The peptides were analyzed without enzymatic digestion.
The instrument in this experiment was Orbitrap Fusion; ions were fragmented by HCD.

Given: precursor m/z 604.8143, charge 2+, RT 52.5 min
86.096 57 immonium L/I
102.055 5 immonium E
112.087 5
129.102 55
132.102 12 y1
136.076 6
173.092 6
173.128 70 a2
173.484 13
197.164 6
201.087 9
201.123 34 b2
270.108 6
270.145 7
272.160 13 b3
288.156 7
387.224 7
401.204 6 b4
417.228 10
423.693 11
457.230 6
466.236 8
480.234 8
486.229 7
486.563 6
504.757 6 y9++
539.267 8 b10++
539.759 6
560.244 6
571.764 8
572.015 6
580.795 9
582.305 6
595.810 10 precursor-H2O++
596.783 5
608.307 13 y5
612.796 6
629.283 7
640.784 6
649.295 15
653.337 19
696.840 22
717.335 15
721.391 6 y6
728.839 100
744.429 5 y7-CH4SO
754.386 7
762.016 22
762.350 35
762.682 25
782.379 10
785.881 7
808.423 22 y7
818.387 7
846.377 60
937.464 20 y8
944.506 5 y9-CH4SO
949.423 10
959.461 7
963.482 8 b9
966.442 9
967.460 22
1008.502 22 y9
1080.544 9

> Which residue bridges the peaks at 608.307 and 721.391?
A difference of 113.084 is observed; it matches leucine or isoleucine (L/I), residue mass 113.084.

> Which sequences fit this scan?
SLAESIKSM[Oxidation]NL [almost certain, 99%]

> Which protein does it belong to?
N-alpha-acetyltransferase 25, NatB auxiliary subunit (NAA25, Q14CX7), residues 630 to 640.